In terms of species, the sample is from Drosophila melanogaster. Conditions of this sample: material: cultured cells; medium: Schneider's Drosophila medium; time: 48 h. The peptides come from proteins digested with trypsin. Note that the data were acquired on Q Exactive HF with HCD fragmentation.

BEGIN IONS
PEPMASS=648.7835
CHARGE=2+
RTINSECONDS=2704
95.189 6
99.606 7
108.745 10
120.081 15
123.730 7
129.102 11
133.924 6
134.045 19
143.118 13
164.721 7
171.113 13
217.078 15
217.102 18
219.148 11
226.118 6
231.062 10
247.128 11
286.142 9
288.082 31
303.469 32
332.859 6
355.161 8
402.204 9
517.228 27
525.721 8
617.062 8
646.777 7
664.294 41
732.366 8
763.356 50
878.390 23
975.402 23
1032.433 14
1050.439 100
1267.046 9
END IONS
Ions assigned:
m/z 134.045: y1
m/z 247.128: y2
m/z 402.204: b4
m/z 517.228: b5
m/z 664.294: b6
m/z 763.356: b7
m/z 878.390: b8
m/z 1050.439: b10
m/z 525.721: b10^2
m/z 286.142: y3-H2O
m/z 226.118: b2-H2O
m/z 975.402: b9-H2O
m/z 1032.433: b10-H2O
m/z 143.118: int GL-CO
m/z 171.113: int GL
m/z 231.062: int DD
m/z 288.082: int DDG
m/z 120.081: imm. F
Call: KDSADFVDDGLD (high)
PTMs: none
Chemical formula: C54H81N13O24
Error: +0.5 ppm
Backbone bonds with an ion: 7 of 11
Measured neutral mass: 1295.552 Da
Order taken from the database: K1-A4, D9-G10